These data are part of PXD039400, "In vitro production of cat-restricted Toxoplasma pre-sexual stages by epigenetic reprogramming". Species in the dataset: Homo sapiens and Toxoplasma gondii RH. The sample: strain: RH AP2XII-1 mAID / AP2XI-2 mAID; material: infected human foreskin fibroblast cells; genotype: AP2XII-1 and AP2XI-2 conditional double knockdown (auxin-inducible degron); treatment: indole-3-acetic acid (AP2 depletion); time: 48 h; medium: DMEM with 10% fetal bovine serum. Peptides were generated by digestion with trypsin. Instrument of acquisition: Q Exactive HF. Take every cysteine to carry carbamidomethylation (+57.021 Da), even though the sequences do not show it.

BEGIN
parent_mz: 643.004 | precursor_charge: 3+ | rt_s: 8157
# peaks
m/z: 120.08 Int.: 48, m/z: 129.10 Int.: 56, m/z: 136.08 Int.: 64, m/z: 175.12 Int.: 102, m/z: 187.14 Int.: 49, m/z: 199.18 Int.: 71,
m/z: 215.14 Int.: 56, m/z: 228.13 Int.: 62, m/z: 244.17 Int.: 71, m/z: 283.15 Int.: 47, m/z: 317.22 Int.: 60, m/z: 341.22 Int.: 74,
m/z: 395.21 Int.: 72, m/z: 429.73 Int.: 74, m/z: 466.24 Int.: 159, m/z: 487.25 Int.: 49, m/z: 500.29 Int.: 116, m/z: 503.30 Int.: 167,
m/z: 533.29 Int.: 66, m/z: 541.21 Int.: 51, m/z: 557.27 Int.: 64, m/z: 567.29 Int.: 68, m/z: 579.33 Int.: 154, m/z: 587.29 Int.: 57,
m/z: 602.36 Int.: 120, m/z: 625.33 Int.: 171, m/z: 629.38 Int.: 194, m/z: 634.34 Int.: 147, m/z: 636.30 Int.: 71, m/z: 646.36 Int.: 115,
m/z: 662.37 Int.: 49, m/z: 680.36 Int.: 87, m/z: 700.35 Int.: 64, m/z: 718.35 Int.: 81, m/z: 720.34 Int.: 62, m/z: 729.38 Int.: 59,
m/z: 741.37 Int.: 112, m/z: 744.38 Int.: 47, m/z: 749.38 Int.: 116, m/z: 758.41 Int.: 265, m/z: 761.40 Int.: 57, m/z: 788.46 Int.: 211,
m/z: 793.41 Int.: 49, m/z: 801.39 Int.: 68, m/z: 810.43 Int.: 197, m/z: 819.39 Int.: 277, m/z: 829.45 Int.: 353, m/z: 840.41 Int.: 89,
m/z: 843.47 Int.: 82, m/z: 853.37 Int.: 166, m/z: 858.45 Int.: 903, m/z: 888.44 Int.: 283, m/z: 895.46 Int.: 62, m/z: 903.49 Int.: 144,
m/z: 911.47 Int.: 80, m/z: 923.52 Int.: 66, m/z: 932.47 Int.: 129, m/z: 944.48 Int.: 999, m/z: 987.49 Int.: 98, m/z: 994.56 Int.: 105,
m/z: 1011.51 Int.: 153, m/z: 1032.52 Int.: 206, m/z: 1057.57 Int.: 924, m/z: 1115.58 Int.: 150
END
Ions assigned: y1-H2O = 129.10; y3 = 317.22; b4 = 395.21; b5 = 466.24; y4 = 503.30; b6 = 579.33; y5 = 602.36; b7-H2O = 662.37; b7 = 680.36; b8-H2O = 749.38; y7 = 788.46; b9 = 895.46; y8 = 903.49; y9 = 1032.52
Peptide matches:
  GSHLAITSQEDSVVWLGK (0.99)
Modified residues: none
Share of listed intensity explained: 18%
Backbone bonds with an ion: 10 of 17
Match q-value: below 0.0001
Measured neutral mass: 1925.990 Da
Probably mixed in: LLLDAEGVQLGR (2+), giving y1 = 175.12; y7 = 758.41; y8 = 829.45; y9 = 944.48; y10 = 1057.57